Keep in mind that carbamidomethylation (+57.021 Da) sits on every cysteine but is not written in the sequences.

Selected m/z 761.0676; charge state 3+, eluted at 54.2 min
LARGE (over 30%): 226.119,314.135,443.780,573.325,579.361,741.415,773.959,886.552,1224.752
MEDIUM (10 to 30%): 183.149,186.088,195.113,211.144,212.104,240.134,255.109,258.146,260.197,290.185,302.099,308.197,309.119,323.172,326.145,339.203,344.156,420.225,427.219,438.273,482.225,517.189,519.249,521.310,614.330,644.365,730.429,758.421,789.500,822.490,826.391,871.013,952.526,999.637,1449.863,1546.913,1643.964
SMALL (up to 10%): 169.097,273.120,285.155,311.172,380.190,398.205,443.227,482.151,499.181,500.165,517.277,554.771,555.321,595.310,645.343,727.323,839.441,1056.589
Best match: N(deam)GESQPLVQTAVTTIPAPTDLK, probability 85%; alternatively anything else, probability 15%
Modifications: deamidation on N1 | Calculated monoisotopic mass: 2280.1849 Da | Cleavages seen: 9 of 21 | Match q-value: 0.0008 | Residues whose order the peaks leave open: N1-E3, S4-Q5, P6-L7, Q9-V12, T13-I15, P18-D20, L21-K22
Annotated peaks:
y2: 260.197
y5: 573.325
y6: 644.365
y7: 741.415
y10: 1056.589
b3: 302.099
b5: 517.189
b7: 727.323
b8: 826.391
y5-H2O: 555.321
b5-H2O: 499.181
b5-NH3: 500.165
int PTD: 314.135
int QPL: 339.203
int PTDL: 427.219
int QPLV: 438.273
int PAPTD: 482.225
int PAPTDL: 595.310

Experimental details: Biological source: Felis catus. Resource study building a PeptideAtlas of the domestic cat proteome from immortalized feline cell lines, several tissues and serum using DDA proteomics. Tissues come from a single healthy cat, acquired as technical replicate runs; the aim is identification coverage, not comparison between groups. Sample details: material: brain tissue; health: healthy. Proteins were digested with trypsin. The instrument was Q Exactive HF, and the fragmentation method was HCD.